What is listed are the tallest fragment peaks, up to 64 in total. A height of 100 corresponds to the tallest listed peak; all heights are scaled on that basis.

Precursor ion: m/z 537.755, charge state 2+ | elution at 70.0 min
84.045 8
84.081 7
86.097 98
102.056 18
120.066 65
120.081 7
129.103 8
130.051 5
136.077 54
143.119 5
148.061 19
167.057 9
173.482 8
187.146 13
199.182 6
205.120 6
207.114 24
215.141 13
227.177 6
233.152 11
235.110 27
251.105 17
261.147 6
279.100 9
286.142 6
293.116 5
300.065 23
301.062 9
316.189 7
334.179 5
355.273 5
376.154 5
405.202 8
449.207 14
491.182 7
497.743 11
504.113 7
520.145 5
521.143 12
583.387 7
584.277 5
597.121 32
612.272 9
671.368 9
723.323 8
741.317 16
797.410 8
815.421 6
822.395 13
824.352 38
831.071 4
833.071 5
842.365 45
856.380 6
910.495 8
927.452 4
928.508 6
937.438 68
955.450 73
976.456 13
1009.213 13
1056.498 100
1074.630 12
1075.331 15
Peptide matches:
1. YAVDYETLT, 99%
Mods: none
Molecular formula: C49H71N9O18
Intensity explained: 60%
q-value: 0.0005
Source protein: Small ribosomal subunit protein mS34 (MRPS34, P82930)
Protein positions: 34-42
Organism: Homo sapiens
Measured neutral mass: 1073.495 Da
Order not shown by the fragments: Y1-A2
Marked peaks:
86.10	imm L/I
955.45	b8
937.44	b8-H2O
120.07	y1
136.08	imm Y
842.37	b7
824.35	b7-H2O
235.11	b2
207.11	a2
102.06	y1-H2O
251.11	internal-DY-CO
741.32	b6
449.21	b4
215.14	y2-H2O
822.40	y7-H2O
233.15	y2
612.27	b5
279.10	internal-DY
84.05	imm E-H2O
723.32	y6-H2O
316.19	y3-H2O
286.14	internal-AVD
293.12	internal-YE
334.18	b3
584.28	a5
927.45	a8

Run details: Sample: Homo sapiens. Conditions of this sample: run type: fraction series; strain: SK-N-MC expressing HLA-A*02:01; material: cells; health: Ewing sarcoma; treatment: untreated; extract: HLA class I peptides (bb7.2 immunoprecipitation); fraction: 8. Protease digestion: not performed. What were the spectra measured on? Orbitrap Fusion.